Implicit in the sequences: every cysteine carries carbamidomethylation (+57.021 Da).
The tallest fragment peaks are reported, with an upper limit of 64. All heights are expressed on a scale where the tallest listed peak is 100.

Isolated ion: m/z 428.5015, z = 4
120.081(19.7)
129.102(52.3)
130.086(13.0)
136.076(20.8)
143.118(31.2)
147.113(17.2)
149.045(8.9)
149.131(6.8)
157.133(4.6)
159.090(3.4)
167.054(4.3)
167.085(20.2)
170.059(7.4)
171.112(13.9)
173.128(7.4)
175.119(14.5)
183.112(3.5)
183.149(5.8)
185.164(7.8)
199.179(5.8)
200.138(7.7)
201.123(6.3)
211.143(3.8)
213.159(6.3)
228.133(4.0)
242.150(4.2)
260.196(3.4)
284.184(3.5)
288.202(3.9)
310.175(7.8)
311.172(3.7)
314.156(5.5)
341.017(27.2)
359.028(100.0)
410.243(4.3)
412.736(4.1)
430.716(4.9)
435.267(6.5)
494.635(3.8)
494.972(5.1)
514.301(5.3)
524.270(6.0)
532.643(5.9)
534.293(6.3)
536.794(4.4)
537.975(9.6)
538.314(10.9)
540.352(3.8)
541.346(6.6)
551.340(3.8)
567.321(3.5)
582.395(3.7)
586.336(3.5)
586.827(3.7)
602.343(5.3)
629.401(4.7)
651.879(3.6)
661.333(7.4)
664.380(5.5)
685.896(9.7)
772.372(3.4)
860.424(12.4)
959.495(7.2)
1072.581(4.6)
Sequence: VAGIAKVLVAQHDVYK
Conf.: 99%
Other contenders: nothing close
Modified residues: none
Chemical formula: C79H131N21O21
Share of listed intensity explained: 43%
Cleavages seen: 13 of 15
From protein: Electron transfer flavoprotein subunit alpha, mitochondrial (ETFA, P13804)
Measured neutral mass: 1709.977 Da
Order not fixed by the main ion series: A5-K6, A10-Q11
Explained peaks: 129.102: y1-H2O; 130.086: y1-NH3; 136.076: immonium Y; 143.118: a2; 147.113: y1; 171.112: b2; 200.138: a3; 228.133: b3; 242.150: int. AGI; 310.175: y2; 430.716: y7++; 514.301: y14+++; 524.270: y4; 536.794: y9++; 537.975: y15+++; 538.314: y15+++ 13C; 540.352: b6; 586.336: y10++; 651.879: b13++; 661.333: y5; 685.896: y12++; 772.372: y6-NH3; 860.424: y7; 959.495: y8; 1072.581: y9

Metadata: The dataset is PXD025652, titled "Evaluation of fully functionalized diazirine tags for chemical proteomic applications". The specimen is from Homo sapiens. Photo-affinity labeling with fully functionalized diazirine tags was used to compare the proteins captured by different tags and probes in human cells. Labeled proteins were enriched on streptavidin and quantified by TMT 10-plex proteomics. Digest: trypsin. Fragmentation by HCD; spectra measured on Orbitrap Fusion Lumos.